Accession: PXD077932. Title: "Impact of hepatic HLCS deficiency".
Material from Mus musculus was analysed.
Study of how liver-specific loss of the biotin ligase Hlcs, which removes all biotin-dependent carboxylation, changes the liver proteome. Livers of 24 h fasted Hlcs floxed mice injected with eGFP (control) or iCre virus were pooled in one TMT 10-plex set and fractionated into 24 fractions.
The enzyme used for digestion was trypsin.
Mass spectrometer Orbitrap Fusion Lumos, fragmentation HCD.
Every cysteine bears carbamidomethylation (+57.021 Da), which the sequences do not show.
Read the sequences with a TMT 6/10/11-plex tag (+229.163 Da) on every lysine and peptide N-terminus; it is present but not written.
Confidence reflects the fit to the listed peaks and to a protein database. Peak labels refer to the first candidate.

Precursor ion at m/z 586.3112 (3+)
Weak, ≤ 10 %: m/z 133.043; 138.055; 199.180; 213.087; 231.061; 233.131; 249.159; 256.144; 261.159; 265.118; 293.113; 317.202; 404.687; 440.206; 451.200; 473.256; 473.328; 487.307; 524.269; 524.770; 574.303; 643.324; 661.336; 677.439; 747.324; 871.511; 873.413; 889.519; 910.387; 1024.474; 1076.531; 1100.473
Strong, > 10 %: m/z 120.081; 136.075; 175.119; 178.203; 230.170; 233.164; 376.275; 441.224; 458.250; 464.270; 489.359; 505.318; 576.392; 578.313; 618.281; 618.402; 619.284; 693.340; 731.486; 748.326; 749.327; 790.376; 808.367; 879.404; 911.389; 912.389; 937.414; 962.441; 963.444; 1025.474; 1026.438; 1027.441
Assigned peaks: 376.275 -> y1 +K, 505.318 -> y2 +E, 618.402 -> y3 +I, 731.486 -> y4 +L, 317.202 -> b1 +S, 464.270 -> b2 +F, 578.313 -> b3 +N, 693.340 -> b4 +D, 808.367 -> b5 +D, 879.404 -> b6 +A, 1026.438 -> b7 +M[+15.9949], 487.307 -> y2-H2O, 962.441 -> b7-CH4SO, 231.061 -> internal DD, 120.081 -> Imm-F, 230.170 -> cleaved tag, 963.444 -> b7-CH4SO isotope
Call: SFNDDAM[+15.9949]LIEK
Confidence in the match: high
Mods: oxidation on M7
Molecular formula: C71[13C]8H127N15[15N]2O25S
Calculated mass: 1755.9119 Da
Precursor error: -0.1 ppm
Bonds covered: 10 of 10
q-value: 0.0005
Source protein: Methylcrotonoyl-CoA carboxylase subunit alpha, mitochondrial (Mccc1, Q99MR8)
Taxon: Mus musculus
Order not fixed by the main ion series: none